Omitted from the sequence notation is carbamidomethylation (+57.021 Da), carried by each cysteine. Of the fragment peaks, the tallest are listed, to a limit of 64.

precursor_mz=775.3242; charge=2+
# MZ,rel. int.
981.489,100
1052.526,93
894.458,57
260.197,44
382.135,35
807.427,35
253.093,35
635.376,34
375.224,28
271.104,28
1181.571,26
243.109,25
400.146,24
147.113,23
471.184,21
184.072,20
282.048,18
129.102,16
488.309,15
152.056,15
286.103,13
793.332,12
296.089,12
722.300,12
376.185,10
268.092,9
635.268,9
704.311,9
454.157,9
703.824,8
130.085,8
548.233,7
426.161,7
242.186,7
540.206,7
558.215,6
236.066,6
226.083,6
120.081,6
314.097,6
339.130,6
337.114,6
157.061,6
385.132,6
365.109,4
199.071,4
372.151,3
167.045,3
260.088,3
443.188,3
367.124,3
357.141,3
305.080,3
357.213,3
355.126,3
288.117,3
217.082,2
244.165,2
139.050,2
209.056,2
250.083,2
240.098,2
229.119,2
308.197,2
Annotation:
147.11: y1 +K
260.20: y2 +L
375.22: y3 +D
488.31: y4 +L
635.38: y5 +F
807.43: y7 +GD
894.46: y8 +S
981.49: y9 +S
1052.53: y10 +A
1181.57: y11 +E
282.05: b2 +NS(ph)
129.10: y1-H2O
130.09: y1-NH3
242.19: y2-H2O
357.21: y3-H2O
184.07: b2-H3PO4
271.10: b3-H3PO4
400.15: b4-H3PO4
471.18: b5-H3PO4
558.22: b6-H3PO4
199.07: internal-SE-H2O
217.08: internal-SE
229.12: internal-LD
260.09: internal-SGD
288.12: internal-SEA
376.19: internal-DFL
120.08: imm. F
Leading candidate: NS(ph)SEASSGDFLDLK
Estimated confidence: confident, 98%
PTMs: phosphorylation on S2; Theoretical neutral mass: 1548.6345 Da; Mass error: -0.4 ppm; Intensity explained: 68%; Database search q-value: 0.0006; Source protein: Jupiter microtubule associated homolog 1 (JPT1, Q9UK76); Observed mass: 1548.634 Da

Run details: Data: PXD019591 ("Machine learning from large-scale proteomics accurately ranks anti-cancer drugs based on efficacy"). The sample comes from Homo sapiens. Recorded for this sample: material: cancer cell line. The peptides come from proteins digested with trypsin. The measurements were made on Q Exactive Plus.